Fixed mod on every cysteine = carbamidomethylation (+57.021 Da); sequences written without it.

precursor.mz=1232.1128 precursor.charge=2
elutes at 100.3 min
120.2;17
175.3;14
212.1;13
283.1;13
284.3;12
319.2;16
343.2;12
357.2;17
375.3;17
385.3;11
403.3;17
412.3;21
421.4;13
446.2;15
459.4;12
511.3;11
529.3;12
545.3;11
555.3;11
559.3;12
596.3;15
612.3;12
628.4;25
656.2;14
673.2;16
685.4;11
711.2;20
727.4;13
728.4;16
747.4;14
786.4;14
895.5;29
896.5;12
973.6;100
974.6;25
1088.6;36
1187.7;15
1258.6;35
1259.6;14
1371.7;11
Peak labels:
m/z 175.3: y1
m/z 421.4: y3
m/z 747.4: y7
m/z 973.6: y9
m/z 1088.6: y10
m/z 1187.7: y11
m/z 1258.6: y12
m/z 1371.7: y13
m/z 319.2: b3
m/z 685.4: b7-NH3
m/z 403.3: y3-H2O or b4-NH3
m/z 120.2: imm(F)
m/z 974.6: y9 13C
m/z 1259.6: y12 13C
Candidate peptides:
1. GNFTPNAEFNIAVDPEAAALVFR	90%
Mods: none
Molecular formula: C112H167N29O34
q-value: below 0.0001
Residues the ladder does not order: G1-F3, T4-N10, P15-E16, A17-L20, V21-F22

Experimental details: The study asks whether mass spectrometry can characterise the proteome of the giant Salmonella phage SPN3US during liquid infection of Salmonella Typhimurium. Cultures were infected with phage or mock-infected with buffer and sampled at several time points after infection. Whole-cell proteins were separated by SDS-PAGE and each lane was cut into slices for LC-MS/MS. The sample: organism: Salmonella enterica serovar Typhimurium; material: cells; medium: M9CA medium with glucose. Peptides were generated by digestion with trypsin. The measurements were made on Orbitrap Fusion Lumos. Fragments were measured at unit resolution, so match them within 0.5 m/z.